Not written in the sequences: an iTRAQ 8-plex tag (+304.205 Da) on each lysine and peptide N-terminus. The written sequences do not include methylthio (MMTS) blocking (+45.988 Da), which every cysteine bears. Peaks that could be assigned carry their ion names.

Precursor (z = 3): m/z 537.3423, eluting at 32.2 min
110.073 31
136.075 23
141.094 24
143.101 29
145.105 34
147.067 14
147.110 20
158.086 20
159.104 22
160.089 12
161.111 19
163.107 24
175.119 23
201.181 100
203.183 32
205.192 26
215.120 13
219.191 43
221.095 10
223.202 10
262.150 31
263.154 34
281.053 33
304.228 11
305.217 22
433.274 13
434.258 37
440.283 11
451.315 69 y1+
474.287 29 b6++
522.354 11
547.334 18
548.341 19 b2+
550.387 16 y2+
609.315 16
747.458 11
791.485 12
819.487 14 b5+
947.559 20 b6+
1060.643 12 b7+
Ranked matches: {"RSTVAQLVK": "99%"}
Calculated mass: 1609.0136 Da | Precursor mass error: -5.3 ppm | Share of listed intensity explained: 18% | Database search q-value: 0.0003 | Source protein: ATP synthase F(1) complex subunit alpha, mitochondrial (ATP5F1A, P25705) | Protein positions: 253-261 | Taxon: Homo sapiens | Observed mass: 1609.005 Da | Order not shown by the fragments: R1-S2, T3-A5

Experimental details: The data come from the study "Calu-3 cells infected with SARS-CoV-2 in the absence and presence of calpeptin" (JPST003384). The sample material stems from Homo sapiens. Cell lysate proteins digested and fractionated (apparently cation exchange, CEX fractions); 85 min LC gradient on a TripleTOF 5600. Sample details: strain: Calu-3; material: cells. The protein sample was treated with trypsin for digestion. Analysis was carried out on TripleTOF 5600.